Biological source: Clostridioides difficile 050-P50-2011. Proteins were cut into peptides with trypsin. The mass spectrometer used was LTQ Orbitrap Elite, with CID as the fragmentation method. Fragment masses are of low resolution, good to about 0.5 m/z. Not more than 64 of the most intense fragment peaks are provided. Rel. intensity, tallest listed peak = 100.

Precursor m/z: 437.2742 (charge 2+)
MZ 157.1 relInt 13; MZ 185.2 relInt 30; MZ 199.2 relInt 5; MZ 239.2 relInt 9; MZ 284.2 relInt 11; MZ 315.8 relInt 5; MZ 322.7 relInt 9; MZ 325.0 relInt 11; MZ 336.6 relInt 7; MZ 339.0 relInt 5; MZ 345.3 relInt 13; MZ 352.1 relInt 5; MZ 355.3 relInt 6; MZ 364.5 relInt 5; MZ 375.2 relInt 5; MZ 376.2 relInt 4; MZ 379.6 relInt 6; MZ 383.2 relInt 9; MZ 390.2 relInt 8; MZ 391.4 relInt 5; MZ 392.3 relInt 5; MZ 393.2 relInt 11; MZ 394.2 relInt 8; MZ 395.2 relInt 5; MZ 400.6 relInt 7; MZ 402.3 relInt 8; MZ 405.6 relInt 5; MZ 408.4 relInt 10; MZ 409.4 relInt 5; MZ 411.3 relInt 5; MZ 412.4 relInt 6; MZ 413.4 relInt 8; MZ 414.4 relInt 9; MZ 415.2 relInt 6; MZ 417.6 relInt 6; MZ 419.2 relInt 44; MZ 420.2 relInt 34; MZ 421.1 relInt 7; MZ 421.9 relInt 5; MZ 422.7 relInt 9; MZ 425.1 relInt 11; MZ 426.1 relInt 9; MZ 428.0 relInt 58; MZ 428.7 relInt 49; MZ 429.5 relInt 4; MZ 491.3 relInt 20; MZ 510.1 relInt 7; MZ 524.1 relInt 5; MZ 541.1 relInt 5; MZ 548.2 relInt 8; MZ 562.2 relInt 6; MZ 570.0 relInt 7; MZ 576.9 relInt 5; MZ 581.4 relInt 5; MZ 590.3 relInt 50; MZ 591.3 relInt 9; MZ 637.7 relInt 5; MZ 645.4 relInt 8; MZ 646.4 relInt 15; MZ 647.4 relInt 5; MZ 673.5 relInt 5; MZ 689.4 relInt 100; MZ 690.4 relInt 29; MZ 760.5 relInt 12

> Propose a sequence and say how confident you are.
IAVVTAATK - 99%

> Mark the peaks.
- 157.1: a2
- 185.2: b2
- 284.2: b3
- 345.3: y7^2
- 355.3: a4
- 383.2: b4
- 390.2: y4
- 428.0: precursor-H2O^2
- 491.3: y5
- 590.3: y6
- 591.3: y6 isotope
- 689.4: y7
- 690.4: y7 isotope
- 760.5: y8

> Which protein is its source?
SDR family oxidoreductase (KRQ00_003971, A0A9P3YTL9), residues 8 to 16 (other genes whose proteins hold it: 3).

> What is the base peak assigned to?
That's y7 at m/z 689.4, in other words the last 7 residues (VVTAATK), charge 1+.

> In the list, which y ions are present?
y4, y5, y6, y7 and y8.